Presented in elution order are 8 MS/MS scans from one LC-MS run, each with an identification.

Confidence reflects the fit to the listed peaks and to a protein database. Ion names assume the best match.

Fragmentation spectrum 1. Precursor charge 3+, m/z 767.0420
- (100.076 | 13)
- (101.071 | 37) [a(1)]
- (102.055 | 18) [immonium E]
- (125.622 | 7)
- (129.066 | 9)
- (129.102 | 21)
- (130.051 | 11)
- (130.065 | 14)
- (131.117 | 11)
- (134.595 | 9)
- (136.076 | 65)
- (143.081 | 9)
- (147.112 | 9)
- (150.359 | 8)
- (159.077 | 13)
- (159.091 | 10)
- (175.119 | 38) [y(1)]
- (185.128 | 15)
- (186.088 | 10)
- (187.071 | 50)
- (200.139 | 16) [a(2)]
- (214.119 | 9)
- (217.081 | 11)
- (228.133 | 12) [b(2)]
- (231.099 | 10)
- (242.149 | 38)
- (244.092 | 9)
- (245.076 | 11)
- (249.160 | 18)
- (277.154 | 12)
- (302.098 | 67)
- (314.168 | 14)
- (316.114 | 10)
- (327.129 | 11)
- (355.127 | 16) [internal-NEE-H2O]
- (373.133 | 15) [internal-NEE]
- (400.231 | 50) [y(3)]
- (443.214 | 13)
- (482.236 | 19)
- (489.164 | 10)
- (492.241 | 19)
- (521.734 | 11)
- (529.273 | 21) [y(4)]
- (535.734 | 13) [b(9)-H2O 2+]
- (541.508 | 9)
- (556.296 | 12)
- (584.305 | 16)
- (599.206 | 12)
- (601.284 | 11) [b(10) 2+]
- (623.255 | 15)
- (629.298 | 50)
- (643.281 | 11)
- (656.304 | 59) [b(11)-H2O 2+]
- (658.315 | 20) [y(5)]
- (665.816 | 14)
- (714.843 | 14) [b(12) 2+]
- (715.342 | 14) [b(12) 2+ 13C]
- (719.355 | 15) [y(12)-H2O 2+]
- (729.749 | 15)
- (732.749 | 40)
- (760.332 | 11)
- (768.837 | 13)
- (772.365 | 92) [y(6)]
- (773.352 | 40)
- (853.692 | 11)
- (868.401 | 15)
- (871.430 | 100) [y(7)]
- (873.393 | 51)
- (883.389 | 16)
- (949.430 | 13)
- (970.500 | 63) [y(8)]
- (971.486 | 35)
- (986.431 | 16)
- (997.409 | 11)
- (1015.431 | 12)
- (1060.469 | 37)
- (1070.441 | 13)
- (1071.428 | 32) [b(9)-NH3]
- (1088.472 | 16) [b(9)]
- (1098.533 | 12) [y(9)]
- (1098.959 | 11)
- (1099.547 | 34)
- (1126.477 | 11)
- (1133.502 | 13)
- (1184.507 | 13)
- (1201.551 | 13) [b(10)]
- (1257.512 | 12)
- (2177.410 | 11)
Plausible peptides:
  QVEKEETN(+0.98)EIQVVNEEPQR [90%]
  Q(+0.98)VEKEETNEIQVVNEEPQR [5%]
Too few site-determining ions to place the modification firmly.
Calculated mass: 2298.0975 Da
Error: +2.9 ppm
Neutral mass: 2298.104 Da
Residues whose order the peaks leave open: Q1-V2, E3-E9, P17-Q18

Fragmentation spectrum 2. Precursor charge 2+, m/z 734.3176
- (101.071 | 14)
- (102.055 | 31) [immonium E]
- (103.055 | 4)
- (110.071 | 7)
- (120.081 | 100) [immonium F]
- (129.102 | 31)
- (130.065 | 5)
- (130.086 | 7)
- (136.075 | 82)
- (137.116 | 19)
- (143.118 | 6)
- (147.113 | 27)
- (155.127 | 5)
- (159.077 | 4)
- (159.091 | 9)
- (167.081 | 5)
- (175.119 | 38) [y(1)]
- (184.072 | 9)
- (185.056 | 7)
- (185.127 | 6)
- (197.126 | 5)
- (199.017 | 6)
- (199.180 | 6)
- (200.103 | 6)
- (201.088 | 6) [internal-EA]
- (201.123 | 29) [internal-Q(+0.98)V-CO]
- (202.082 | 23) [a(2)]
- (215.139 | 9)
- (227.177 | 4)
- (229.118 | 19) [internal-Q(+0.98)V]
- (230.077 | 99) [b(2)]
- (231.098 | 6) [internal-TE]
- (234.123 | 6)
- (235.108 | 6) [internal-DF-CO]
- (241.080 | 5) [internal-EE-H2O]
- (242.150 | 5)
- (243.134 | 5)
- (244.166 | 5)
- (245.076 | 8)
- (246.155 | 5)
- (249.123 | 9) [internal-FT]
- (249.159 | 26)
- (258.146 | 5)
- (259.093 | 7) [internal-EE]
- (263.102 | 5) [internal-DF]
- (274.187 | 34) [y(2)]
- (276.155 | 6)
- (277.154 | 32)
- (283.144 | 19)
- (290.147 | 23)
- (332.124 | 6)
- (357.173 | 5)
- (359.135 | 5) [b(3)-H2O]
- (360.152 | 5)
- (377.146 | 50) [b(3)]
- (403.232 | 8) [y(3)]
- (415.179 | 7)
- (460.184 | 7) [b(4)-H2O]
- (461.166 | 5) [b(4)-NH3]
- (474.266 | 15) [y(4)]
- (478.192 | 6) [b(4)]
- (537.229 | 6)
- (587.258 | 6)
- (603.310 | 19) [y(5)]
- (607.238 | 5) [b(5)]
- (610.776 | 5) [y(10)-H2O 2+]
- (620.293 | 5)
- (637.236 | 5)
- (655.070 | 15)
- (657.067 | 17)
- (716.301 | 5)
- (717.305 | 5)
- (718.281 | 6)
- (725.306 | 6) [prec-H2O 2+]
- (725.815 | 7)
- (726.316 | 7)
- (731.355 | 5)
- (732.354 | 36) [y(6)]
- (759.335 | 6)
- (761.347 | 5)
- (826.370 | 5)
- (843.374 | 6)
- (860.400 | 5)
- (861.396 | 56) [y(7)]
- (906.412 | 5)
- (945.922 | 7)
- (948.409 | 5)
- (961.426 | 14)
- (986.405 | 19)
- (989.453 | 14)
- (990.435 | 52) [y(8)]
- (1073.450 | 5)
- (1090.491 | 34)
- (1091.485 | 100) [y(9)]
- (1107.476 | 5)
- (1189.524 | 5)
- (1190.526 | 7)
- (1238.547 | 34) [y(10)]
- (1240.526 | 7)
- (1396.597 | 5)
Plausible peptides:
  NDFTEEEEAQ(+0.98)VR [99%]
Calculated mass: 1466.6161 Da
Error: +3.1 ppm
Neutral mass: 1466.621 Da
Residues whose order the peaks leave open: N1-D2

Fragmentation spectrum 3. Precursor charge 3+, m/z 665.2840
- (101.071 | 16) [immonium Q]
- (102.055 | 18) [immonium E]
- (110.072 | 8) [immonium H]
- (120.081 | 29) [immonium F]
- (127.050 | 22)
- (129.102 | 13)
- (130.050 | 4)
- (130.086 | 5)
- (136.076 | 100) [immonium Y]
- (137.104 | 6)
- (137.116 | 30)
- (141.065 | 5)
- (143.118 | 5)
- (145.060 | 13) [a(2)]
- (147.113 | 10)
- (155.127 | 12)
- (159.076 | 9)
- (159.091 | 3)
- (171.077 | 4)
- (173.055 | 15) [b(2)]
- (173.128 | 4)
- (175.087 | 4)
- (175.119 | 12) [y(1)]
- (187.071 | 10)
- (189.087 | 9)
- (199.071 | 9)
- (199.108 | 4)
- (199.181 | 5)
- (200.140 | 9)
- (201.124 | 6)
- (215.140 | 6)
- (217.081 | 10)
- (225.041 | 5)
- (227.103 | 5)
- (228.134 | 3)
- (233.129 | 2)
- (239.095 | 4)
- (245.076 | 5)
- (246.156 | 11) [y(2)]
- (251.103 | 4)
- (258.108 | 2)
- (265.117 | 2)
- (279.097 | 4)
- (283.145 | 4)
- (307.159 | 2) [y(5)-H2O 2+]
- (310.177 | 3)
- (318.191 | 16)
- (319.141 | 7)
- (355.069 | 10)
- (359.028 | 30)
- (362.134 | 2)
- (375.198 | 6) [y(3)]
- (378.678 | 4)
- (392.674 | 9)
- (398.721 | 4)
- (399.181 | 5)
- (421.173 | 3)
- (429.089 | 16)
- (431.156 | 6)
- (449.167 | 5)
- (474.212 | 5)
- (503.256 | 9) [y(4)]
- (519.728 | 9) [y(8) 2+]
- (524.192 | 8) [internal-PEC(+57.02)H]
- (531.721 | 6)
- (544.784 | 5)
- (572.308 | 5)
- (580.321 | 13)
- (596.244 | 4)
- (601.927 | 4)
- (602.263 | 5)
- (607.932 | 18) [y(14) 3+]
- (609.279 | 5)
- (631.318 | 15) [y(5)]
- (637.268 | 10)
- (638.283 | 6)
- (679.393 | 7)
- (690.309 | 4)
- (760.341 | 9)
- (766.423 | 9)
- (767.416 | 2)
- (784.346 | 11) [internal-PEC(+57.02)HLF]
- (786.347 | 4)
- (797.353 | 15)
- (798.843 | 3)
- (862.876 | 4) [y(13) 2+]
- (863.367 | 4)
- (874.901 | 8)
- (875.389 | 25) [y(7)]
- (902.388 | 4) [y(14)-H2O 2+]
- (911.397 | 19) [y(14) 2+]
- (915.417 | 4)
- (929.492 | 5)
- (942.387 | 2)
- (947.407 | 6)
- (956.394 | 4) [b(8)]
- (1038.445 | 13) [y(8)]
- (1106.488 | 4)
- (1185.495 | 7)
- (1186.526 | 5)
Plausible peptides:
  GDPEC(+57.02)HLFYN(+0.98)EQQEAR [98%]
Calculated mass: 1992.8272 Da
Error: +1.5 ppm
Neutral mass: 1992.830 Da
Residues whose order the peaks leave open: G1-D2, E4-F8, N10-E11

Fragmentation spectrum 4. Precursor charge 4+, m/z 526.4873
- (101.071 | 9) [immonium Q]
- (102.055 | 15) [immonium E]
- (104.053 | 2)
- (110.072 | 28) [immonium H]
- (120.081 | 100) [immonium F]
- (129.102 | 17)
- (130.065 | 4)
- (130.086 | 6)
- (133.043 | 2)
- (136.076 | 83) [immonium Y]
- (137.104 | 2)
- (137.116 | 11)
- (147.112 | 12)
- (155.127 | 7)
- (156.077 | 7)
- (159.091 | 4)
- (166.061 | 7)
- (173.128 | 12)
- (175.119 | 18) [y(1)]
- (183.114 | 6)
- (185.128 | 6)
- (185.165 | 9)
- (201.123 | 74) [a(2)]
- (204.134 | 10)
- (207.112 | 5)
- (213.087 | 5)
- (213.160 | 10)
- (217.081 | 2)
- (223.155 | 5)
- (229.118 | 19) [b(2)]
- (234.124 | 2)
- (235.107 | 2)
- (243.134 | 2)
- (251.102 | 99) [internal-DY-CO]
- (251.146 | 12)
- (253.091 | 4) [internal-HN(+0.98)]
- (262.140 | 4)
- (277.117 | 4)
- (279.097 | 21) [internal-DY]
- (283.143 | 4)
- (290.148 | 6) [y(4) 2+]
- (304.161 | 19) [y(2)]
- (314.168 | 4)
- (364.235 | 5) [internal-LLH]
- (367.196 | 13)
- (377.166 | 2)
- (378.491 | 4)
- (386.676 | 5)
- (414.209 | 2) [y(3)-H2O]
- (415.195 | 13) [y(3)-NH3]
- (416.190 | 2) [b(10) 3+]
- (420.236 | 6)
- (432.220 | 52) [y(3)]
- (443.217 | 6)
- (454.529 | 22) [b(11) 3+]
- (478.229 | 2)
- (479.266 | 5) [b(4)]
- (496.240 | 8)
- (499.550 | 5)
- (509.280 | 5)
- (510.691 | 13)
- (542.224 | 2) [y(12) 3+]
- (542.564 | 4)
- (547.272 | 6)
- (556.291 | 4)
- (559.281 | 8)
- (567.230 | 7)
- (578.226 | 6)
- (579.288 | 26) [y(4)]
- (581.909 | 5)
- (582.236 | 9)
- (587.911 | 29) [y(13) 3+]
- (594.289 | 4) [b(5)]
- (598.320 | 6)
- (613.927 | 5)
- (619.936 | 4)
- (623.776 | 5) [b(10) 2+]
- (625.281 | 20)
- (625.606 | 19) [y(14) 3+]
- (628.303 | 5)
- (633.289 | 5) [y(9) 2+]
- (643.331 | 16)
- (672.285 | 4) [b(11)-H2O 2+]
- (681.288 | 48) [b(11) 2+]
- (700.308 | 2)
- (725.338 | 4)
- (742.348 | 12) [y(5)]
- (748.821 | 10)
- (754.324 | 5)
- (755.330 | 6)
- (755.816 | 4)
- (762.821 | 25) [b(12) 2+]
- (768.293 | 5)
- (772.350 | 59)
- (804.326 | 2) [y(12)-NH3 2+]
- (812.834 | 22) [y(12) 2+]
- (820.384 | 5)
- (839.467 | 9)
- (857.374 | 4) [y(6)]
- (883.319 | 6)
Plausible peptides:
  DLLHN(+0.98)EDRHDDYFQER [99%]
Calculated mass: 2101.9090 Da
Error: +5.3 ppm
Neutral mass: 2101.920 Da
Residues whose order the peaks leave open: D1-L2, E6-D7, R8-D10

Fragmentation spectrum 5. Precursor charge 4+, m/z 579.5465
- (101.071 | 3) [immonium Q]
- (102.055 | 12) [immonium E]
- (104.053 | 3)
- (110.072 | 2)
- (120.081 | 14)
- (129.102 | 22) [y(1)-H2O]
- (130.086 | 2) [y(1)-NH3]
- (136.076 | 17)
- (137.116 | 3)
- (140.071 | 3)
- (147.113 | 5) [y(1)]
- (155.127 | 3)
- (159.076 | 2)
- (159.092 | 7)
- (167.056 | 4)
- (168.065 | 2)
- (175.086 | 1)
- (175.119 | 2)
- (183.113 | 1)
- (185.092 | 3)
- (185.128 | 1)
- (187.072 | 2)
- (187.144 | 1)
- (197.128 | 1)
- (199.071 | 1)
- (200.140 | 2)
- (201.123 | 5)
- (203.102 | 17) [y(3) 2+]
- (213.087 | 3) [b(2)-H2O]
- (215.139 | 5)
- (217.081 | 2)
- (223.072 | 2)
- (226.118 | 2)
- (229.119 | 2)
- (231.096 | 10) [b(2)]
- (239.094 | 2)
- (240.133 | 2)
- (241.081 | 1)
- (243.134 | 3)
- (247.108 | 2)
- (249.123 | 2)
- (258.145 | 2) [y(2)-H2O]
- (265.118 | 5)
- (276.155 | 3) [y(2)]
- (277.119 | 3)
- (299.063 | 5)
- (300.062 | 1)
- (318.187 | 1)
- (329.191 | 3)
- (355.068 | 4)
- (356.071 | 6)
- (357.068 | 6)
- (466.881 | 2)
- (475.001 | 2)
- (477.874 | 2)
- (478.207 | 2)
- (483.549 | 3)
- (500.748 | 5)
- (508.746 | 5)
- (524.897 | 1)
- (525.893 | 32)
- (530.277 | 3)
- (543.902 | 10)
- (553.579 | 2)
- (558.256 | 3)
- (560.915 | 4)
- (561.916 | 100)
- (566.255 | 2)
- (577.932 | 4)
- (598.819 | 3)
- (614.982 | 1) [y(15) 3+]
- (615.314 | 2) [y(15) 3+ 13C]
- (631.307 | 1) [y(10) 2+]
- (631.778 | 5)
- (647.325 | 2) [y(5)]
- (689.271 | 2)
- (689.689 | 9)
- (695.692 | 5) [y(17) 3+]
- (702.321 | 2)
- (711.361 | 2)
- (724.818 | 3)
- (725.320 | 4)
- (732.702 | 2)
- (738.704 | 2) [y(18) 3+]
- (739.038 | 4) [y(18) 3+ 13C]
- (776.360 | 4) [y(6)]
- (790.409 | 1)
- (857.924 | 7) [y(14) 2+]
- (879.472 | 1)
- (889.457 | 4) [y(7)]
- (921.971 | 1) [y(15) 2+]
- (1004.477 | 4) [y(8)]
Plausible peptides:
  TEELKPQVEEKN(+0.98)LEELEEK [98%]
Calculated mass: 2314.1428 Da
Error: +6.1 ppm
Neutral mass: 2314.157 Da
Residues whose order the peaks leave open: E3-L4, P6-E9, E10-K11, E15-L16

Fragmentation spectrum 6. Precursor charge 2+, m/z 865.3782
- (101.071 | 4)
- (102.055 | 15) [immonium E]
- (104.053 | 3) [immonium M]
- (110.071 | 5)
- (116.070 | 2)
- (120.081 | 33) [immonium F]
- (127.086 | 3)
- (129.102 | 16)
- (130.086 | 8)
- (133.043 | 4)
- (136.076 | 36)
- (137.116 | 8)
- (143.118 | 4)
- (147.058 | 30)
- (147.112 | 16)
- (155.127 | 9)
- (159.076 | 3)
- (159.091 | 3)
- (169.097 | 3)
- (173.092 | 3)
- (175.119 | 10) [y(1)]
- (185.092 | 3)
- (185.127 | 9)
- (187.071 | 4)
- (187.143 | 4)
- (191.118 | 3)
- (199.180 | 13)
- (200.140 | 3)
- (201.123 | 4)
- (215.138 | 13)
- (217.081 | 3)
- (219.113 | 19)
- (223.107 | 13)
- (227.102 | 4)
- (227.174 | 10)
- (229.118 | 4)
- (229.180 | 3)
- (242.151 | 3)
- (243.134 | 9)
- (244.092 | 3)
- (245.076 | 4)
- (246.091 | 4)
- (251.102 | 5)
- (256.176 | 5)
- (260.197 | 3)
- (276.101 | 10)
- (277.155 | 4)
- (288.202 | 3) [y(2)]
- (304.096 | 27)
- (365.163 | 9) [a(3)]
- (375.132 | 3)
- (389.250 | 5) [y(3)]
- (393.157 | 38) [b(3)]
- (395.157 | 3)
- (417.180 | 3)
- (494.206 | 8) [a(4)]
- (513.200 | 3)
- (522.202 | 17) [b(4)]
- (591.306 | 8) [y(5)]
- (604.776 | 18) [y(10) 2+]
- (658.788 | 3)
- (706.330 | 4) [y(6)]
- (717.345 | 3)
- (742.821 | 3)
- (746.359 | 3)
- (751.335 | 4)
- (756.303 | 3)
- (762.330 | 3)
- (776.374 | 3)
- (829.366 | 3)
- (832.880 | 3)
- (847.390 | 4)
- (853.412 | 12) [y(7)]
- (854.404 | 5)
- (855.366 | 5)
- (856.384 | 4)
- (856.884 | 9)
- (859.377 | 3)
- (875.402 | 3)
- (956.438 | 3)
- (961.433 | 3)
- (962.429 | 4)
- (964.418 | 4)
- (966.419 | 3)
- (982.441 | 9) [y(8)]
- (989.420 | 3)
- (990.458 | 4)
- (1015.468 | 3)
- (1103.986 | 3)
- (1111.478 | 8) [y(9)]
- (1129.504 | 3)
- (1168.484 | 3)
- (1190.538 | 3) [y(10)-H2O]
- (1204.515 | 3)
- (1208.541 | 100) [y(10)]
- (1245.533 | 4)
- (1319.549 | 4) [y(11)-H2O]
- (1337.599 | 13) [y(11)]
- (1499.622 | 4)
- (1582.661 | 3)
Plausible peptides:
  (+43.01)-FAMEPEEFDSDTLR [99%]
Calculated mass: 1728.7301 Da
Error: +6.8 ppm
Neutral mass: 1728.742 Da
Residues whose order the peaks leave open: F1-M3, S10-D11

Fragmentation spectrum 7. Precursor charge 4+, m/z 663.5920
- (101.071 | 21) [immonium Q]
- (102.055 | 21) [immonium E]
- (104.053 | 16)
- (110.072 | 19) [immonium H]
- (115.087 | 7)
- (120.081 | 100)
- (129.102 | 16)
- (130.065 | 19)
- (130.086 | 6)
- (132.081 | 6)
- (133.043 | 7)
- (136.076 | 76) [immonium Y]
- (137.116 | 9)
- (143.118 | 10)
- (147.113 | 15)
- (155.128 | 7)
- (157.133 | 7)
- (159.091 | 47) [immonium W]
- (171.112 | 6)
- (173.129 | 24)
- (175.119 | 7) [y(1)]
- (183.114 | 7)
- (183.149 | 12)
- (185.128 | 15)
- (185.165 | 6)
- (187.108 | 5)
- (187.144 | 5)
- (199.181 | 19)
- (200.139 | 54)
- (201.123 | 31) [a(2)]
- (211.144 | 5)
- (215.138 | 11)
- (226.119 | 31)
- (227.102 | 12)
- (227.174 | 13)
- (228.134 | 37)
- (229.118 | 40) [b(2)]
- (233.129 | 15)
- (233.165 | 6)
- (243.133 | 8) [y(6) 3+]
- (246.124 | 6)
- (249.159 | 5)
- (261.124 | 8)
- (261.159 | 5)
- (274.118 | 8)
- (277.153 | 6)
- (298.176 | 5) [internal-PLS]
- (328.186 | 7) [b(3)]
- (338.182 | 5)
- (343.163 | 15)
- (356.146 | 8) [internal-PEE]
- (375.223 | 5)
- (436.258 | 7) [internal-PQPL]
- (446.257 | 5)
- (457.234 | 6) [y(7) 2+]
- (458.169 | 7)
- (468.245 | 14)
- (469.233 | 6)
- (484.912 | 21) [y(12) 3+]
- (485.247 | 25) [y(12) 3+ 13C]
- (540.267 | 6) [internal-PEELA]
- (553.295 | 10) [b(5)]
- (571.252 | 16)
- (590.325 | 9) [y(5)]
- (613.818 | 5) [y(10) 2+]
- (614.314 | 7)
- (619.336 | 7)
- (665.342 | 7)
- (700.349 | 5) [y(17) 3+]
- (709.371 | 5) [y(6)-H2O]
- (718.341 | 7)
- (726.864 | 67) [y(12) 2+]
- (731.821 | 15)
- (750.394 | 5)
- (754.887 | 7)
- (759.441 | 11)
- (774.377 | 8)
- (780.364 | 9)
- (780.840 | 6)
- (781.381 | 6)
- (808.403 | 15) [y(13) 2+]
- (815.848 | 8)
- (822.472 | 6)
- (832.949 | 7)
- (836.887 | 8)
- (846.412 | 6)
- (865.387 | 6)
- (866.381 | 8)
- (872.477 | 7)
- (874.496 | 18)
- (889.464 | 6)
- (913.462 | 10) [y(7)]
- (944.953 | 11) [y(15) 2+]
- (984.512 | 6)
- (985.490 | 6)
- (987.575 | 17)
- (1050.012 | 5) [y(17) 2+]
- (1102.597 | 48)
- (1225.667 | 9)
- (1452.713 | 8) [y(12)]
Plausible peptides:
  VEVPQPLSWYPEELAWHTNLSR [99%]
Calculated mass: 2650.3180 Da
Error: +7.9 ppm
Neutral mass: 2650.339 Da
Residues whose order the peaks leave open: V1-E2, P4-Q5, P6-L7, S8-W9, P11-E12, E13-A15, T18-S21

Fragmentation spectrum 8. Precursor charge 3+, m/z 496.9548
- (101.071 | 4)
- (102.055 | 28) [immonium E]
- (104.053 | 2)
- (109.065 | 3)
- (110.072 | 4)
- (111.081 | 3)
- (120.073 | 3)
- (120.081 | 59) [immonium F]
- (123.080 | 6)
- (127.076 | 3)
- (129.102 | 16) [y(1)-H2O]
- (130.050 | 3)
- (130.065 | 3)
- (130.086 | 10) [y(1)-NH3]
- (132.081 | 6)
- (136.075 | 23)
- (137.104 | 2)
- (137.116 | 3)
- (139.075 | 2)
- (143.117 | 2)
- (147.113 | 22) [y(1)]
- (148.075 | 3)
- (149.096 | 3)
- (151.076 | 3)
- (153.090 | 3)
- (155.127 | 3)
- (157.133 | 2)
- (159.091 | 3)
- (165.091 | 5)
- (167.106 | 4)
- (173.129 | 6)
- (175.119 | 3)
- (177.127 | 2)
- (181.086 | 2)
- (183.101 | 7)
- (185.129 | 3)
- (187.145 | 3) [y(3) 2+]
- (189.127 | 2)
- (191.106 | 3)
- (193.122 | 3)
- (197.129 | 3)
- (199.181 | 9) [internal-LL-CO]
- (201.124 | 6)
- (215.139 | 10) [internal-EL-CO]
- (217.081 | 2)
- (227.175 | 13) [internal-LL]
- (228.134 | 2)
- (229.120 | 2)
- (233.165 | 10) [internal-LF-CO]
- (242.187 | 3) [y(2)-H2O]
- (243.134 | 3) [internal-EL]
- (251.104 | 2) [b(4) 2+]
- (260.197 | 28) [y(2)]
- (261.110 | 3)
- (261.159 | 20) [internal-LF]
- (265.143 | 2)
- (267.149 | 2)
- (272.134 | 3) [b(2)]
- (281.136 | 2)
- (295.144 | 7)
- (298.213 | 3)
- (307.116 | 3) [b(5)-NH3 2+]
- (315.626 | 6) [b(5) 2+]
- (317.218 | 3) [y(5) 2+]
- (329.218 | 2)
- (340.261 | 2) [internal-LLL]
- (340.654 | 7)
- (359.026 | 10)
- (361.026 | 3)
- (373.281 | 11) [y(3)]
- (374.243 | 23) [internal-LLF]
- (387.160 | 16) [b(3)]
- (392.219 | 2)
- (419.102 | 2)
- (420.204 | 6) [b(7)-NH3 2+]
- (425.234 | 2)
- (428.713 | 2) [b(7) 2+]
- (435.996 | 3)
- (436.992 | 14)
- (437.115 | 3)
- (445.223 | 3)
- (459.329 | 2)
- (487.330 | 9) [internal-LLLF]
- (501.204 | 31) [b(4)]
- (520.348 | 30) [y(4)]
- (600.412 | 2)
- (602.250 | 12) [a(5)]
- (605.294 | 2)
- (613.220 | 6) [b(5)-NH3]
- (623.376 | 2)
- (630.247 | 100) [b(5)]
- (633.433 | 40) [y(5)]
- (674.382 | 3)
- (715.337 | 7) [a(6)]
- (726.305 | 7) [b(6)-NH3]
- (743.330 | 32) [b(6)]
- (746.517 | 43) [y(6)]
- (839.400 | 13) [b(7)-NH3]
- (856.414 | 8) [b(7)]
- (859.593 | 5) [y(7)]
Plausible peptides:
  RDN(+0.98)NELLLFILK [95%]
Calculated mass: 1487.8348 Da
Error: +5.2 ppm
Neutral mass: 1487.843 Da
Residues whose order the peaks leave open: R1-D2

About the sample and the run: The material is from Homo sapiens. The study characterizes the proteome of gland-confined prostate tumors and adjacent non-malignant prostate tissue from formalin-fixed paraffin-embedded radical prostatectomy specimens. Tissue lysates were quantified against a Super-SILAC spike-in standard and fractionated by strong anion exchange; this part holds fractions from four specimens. Conditions of this sample: material: prostate tissue (FFPE); method: Super-SILAC spike-in, Q Exactive; extract: whole cell protein extract, FASP, SAX fractionated. The digest was prepared with trypsin. The fragments were produced by HCD.